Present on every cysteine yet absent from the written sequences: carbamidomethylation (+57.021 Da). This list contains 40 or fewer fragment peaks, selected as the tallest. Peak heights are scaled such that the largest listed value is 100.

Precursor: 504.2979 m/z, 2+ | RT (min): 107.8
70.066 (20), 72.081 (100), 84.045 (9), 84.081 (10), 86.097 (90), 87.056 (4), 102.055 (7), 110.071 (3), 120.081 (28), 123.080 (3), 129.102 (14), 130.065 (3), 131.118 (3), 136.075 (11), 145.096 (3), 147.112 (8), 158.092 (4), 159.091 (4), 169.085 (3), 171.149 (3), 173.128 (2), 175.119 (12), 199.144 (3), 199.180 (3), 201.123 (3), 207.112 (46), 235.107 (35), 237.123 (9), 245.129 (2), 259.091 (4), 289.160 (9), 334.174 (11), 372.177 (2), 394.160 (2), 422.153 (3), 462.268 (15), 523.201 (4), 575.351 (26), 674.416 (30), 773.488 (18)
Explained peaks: 72.081 Imm-V; 86.097 Imm-L/I; 120.081 Imm-F; 158.092 y1-NH3; 171.149 int(VV-CO); 173.128 int(LS-CO); 175.119 y1; 199.144 int(VV); 201.123 int(LS); 207.112 a2; 235.107 b2; 334.174 b3; 462.268 y4; 575.351 y5; 674.416 y6; 773.488 y7
Candidate sequences:
1) SFVVLSSLR (high, 99%)
Theoretical neutral mass: 1006.5811 Da
Matched intensity: 75%
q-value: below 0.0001
Source protein: Zinc finger protein 668 (Znf668, Q8K2R5)
Protein positions: 400-408
Neutral mass: 1006.581 Da

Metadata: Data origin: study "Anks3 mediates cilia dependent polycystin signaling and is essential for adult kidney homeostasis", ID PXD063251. Material from Mus musculus was analysed. The sample: strain: Pkd1 flox/flox; Pax8rtTA; TetOCre; material: primary kidney cell culture; extract: anti-Anks3 immunoprecipitate, 75 kDa gel band. For digestion, trypsin was used. The measurements were made on Q Exactive Plus.